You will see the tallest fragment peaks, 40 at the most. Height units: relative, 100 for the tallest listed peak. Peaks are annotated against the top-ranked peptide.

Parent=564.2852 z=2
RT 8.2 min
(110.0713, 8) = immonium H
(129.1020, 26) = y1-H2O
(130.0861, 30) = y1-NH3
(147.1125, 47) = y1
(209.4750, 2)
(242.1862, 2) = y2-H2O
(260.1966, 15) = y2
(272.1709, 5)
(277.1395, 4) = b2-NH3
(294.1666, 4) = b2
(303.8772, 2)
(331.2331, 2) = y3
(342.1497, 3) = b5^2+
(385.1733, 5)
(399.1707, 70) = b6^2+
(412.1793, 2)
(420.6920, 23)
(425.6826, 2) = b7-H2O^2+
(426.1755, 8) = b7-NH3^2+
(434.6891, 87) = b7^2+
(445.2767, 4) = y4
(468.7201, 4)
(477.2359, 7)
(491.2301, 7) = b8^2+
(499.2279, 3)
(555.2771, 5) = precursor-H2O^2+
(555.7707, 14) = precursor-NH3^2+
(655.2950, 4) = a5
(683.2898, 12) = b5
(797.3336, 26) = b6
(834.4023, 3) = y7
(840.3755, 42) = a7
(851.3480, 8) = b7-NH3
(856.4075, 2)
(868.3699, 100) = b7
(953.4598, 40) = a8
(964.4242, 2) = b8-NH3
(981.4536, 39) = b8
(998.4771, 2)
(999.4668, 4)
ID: HREMENAIK
ID confidence: almost certain
Also possible: none
Modifications: none | Elemental formula: C46H78N16O15S | Intensity explained: 91% | From protein: Caveolae-associated protein 4 (CAVIN4, Q5BKX8) | Position in protein: 58-66 | Measured neutral mass: 1126.556 Da

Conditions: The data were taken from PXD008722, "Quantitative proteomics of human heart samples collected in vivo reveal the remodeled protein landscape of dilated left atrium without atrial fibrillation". Organism of origin: Homo sapiens. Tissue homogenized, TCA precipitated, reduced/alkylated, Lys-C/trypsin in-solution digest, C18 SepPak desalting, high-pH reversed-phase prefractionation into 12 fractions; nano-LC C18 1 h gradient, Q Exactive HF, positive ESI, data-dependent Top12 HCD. Experimental condition: material: right atrium biopsy; clinical group: mitral valve regurgitation; fraction: 1. Digestion: trypsin. Peptides were fragmented with HCD.